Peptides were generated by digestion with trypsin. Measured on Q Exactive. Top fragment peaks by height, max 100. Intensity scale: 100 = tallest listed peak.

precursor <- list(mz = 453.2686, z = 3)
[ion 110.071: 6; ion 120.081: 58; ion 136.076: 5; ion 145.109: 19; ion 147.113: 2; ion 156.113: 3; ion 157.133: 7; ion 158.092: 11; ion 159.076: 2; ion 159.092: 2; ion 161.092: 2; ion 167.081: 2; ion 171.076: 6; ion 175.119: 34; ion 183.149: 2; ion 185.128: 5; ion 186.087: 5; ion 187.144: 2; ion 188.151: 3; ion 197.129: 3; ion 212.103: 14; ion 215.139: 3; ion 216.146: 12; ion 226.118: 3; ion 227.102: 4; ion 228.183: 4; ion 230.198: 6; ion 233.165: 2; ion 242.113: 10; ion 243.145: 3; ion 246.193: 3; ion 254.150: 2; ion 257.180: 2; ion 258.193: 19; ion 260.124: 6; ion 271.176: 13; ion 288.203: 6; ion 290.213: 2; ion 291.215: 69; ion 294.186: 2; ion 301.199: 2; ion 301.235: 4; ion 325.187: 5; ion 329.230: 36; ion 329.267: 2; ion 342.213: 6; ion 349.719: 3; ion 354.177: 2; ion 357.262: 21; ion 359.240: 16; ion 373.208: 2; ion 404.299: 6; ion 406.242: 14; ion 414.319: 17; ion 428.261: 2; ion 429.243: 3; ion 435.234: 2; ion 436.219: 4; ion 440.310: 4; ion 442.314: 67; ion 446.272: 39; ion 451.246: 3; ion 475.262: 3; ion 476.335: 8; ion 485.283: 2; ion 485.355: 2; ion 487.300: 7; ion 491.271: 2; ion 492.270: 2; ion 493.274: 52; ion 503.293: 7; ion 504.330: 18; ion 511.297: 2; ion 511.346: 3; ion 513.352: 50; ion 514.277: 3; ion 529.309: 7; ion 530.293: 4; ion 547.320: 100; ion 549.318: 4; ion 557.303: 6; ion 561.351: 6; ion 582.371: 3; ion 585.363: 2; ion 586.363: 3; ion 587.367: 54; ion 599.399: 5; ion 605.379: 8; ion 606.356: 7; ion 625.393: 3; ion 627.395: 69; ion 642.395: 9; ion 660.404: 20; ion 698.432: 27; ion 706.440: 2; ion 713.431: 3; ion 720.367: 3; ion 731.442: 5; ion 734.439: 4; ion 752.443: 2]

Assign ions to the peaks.
291.215: y1, 406.242: y2, 493.274: y3, 606.356: y4, 258.193: b1, 357.262: b2, 504.330: b3, 605.379: b4, 752.443: b5, 475.262: y3-H2O, 492.270: y7-H2O(2+), 587.367: b4-H2O, 734.439: b5-H2O, 230.198: a1, 329.267: a2, 476.335: a3, 120.081: imm. F, 145.109: tag ion

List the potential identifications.
(itraq4)-LVFTFISDK(itraq4)
How sure: 0.99
Also possible: none close

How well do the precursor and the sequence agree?
The m/z should be 453.2705 in theory, so the error is -4.2 ppm.

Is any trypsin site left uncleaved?
No.

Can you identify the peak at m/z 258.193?
At m/z 258.193: b1, corresponding to the first residue (L), charge 1+.

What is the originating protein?
Fibrous sheath-interacting protein 2 (Fsip2, A2ARZ3), residues 5896 to 5904.